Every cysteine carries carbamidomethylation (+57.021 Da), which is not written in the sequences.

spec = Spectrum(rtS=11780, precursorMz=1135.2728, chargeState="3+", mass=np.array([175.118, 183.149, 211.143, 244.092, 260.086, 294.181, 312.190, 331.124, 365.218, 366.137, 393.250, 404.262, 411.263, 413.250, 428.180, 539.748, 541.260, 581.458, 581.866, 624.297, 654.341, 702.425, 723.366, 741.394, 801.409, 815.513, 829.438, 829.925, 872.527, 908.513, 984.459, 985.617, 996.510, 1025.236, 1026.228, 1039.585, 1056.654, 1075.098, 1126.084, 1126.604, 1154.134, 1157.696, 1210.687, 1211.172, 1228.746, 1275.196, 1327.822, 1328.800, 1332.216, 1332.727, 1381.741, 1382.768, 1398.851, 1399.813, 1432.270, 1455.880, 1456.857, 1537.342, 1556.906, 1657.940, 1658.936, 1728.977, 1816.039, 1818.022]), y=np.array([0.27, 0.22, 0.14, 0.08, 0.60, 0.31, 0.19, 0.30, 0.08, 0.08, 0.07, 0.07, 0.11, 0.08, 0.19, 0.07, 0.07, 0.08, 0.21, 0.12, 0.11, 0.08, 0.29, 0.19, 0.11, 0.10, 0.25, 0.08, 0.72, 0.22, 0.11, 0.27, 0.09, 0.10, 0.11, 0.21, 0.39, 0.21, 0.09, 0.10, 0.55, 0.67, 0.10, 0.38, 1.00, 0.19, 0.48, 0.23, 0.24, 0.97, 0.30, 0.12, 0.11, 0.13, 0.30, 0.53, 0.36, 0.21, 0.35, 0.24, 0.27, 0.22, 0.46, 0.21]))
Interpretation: SGDAPLTVNELGTAYVSATTGAVATALGLNALTKR
Confidence in the match: confident
PTMs: none
Error: -0.8 ppm
Intensity explained: 73%
Bond coverage: 27 of 34
Protein match: Sideroflexin-1 (Sfxn1, Q99JR1)
Taxon: Mus musculus
Precursor neutral mass: 3402.797 Da
Order taken from the database: S1-D3, G12-T13, Y15-V16, N30-L32, T33-K34
Assigned peaks: 175.118 is y1, 183.149 is PL-CO internal, 211.143 is PL internal, 244.092 is NE internal, 260.086 is b3, 294.181 is PLT-H2O internal, 312.190 is PLT internal, 331.124 is b4, 404.262 is y3, 428.180 is b5, 541.260 is b6, 624.297 is b7-H2O, 654.341 is PLTVNE internal, 702.425 is y6, 723.366 is b8-H2O, 815.513 is y7, 872.527 is y8, 908.513 is y19++, 984.459 is b10, 985.617 is y9, 1039.585 is y21++, 1056.654 is y10, 1075.098 is y22++, 1154.134 is y24++, 1157.696 is y11, 1210.687 is y25++, 1228.746 is y12, 1275.196 is y26++, 1327.822 is y13, 1332.216 is y27++, 1381.741 is y28++, 1398.851 is y14, 1432.270 is y29++, 1455.880 is y15, 1537.342 is y31++, 1556.906 is y16, 1657.940 is y17, 1658.936 is y17 M+1, 1728.977 is y18, 1816.039 is y19

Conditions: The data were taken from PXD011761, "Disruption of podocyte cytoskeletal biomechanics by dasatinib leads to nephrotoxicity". This sample is of Mus musculus origin. Conditions of this sample: strain: conditionally immortalized mouse podocyte line; material: differentiated podocytes (cultured cells); treatment: dasatinib; dose: 2 µM; time: 1 h treatment; extract: phosphotyrosine immunoprecipitation, in-gel trypsin digest. Cleavage enzyme: trypsin. Instrument of acquisition: Q Exactive.